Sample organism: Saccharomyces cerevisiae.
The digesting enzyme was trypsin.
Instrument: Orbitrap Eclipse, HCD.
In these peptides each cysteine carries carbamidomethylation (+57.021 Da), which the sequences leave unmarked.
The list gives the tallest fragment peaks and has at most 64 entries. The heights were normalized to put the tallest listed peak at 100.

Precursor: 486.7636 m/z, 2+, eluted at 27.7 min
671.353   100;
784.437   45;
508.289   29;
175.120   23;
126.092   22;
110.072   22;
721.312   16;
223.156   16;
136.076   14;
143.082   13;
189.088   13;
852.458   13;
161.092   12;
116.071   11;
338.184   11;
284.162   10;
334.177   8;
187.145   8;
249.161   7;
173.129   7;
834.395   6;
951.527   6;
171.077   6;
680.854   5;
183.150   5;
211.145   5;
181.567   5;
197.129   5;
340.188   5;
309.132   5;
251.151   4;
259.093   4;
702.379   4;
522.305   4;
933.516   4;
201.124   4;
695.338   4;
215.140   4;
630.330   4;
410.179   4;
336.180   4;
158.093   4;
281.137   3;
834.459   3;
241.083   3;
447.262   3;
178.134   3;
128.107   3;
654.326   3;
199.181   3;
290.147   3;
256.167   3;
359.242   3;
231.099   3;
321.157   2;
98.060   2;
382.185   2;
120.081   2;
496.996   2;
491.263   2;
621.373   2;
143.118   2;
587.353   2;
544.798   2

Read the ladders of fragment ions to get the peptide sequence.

The precursor ion (m/z 486.7636, charge 2+) has a neutral mass of 971.513 Da.

y series from the C-terminal end, starting value H2O + H+ (19.018):
y1 175.120: +156.102 = R
y2 338.184: +163.064 = Y
y ion 508.289: +170.105 = possibly A + V, or G + L/I
y ion 671.353: +163.064 = Y
y ion 784.437: +113.084 = L/I
Whole peptide (MH+) minus the last y ion: 188.08 = possibly S + T

The steps fix <gap 188.08>LY<gap 170.105>YR, where a mass stands for residues that they leave open. Read L as L or I.

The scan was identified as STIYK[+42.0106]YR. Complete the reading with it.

188.08: ST, 188.080 by calculation
170.105: K[+42.0106], 170.106 by calculation
Whole peptide: calculated 971.508 Da, measured 971.513.

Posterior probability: 0.99
Fragment assignments: imm. K(ac)-NH3 at 126.092, imm. Y at 136.076, imm. K(ac) at 143.118, y1-NH3 at 158.093, a2 at 161.092, b2-H2O at 171.077, y1 at 175.120, int TI-CO at 187.145, b2 at 189.088, int TI-H2O at 197.129, int TI at 215.140, b3-H2O at 284.162, y2-NH3 at 321.157, int YK[+42.0106] at 334.177, y4++ at 336.180, y2 at 338.184, int IYK[+42.0106] at 447.262, y3-NH3 at 491.263, y3 at 508.289, y4-NH3 at 654.326, y4 at 671.353, y5 at 784.437